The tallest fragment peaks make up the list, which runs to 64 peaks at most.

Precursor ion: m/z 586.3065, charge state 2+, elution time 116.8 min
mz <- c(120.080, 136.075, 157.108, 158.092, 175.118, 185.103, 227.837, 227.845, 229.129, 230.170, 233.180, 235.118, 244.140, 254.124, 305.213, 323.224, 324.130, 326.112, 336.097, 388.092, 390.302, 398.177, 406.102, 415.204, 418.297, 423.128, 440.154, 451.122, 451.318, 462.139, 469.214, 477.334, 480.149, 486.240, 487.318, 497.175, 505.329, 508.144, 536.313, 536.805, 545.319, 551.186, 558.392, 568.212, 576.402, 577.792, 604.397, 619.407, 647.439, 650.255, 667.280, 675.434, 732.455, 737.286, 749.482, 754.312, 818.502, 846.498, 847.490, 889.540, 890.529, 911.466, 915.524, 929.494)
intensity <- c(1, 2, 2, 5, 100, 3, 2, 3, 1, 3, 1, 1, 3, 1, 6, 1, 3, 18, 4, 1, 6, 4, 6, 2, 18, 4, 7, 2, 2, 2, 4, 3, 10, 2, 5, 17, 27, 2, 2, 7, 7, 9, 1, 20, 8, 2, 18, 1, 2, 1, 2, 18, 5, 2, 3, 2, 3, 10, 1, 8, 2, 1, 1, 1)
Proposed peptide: [+304.2071]-LSVAGNC[+47.9847]R [strong]
Calculated mass: 1170.5988 Da; Bond coverage: 7 of 7; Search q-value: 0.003; From protein: NADH-ubiquinone oxidoreductase 75 kDa subunit, mitochondrial (NDUFS1, P28331); Location: 69-76; Taxon: Homo sapiens; Neutral mass: 1170.598 Da
Fragment assignments: 157.11 (y1-H2O), 158.09 (y1-NH3), 175.12 (y1), 305.21 (intact tag), 326.11 (y2), 390.30 (a1), 418.30 (b1), 423.13 (y3-NH3), 440.15 (y3), 477.33 (a2), 480.15 (y4-NH3), 487.32 (b2-H2O), 497.18 (y4), 505.33 (b2), 551.19 (y5-NH3), 568.21 (y5), 576.40 (a3), 577.79 (precursor-NH3++), 604.40 (b3), 647.44 (a4), 650.26 (y6-NH3), 667.28 (y6), 675.43 (b4), 732.46 (b5), 737.29 (y7-NH3), 754.31 (y7), 818.50 (a6), 846.50 (b6)

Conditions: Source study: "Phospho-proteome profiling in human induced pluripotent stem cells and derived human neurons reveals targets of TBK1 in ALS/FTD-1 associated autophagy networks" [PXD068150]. The sample originates from Homo sapiens. Sample conditions: method: TMTpro 18-plex, Orbitrap HCD MS2. The proteins were cleaved with trypsin. The data were collected using HCD fragmentation.